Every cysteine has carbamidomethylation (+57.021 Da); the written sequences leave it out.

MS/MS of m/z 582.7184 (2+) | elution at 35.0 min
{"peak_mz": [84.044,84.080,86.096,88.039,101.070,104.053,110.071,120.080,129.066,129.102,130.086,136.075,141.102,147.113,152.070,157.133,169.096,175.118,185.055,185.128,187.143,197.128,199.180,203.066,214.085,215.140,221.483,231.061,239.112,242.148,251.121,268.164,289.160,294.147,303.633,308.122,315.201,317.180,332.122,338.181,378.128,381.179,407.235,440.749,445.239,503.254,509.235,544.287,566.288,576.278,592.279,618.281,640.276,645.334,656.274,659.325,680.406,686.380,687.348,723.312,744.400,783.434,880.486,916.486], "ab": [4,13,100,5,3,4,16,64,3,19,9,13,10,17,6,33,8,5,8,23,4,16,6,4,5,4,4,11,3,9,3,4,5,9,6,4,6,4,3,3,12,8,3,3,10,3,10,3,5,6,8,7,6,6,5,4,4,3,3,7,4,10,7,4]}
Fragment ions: 84.080 is imm(K-NH3), 88.039 is a1, 104.053 is imm(M), 120.080 is imm(F), 129.102 is y1-H2O, 130.086 is y1-NH3, 147.113 is y1, 203.066 is a2, 231.061 is b2, 294.147 is y2, 317.180 is y3-CH4SO, 378.128 is b3, 381.179 is y3, 445.239 is y5-CH4SO, 509.235 is y5, 576.278 is y6-CH4SO, 640.276 is y6, 723.312 is y7-CH4SO
First choice: DDFM[Oxidation]MGASM[Oxidation]K
How sure: 0.50
Competing matches: DDFMM[Oxidation]GASM[Oxidation]K - 0.45
Localization is not certain.
From protein: RRP15-like protein (RRP15, Q9Y3B9); Protein positions: 251-260; Precursor neutral mass: 1163.422 Da

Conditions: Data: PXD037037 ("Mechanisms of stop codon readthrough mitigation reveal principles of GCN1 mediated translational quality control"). Species in the dataset: Caenorhabditis elegans and Homo sapiens. Proteolytic enzyme: trypsin. Data were collected with HCD fragmentation on Q Exactive HF.